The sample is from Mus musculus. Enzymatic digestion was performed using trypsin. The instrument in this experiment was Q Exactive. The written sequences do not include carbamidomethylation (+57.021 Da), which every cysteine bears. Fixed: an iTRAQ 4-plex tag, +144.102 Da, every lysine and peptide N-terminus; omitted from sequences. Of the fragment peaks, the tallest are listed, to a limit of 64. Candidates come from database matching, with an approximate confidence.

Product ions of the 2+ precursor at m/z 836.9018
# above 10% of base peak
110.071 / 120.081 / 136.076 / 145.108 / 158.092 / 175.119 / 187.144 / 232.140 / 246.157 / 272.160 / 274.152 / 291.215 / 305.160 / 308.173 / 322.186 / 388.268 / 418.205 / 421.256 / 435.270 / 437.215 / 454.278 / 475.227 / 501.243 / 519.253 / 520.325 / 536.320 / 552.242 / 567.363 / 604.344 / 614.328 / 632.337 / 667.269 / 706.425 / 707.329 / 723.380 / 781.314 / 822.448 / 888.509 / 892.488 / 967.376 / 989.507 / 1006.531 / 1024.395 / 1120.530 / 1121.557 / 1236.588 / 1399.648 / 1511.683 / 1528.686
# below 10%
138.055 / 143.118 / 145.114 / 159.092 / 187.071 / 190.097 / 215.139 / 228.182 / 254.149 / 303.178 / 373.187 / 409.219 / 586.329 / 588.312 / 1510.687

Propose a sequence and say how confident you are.
EYDDNGEGITIFR
Confidence: 0.99

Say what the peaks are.
- y1, 175.119
- b3, 552.242
- b1, 274.152
- a1, 246.157
- tag ion, 145.108
- y9, 1006.531
- y6, 706.425
- y10, 1121.557
- b4, 667.269
- y2-NH3, 305.160
- y12, 1399.648
- imm. Y, 136.076
- b2, 437.215
- y8, 892.488
- b8, 1024.395
- y1-NH3, 158.092
- imm. F, 120.081
- y11, 1236.588
- y2, 322.186
- b5, 781.314
- b7, 967.376
- y9-NH3, 989.507
- y4, 536.320
- y3, 435.270
- int. GIT, 272.160
- int. IT-CO, 187.144
- int. GIT-H2O, 254.149
- int. IT, 215.139
- int. GE, 187.071
- a2, 409.219

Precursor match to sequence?
The error is +1.7 ppm, given a calculated m/z of 836.9004.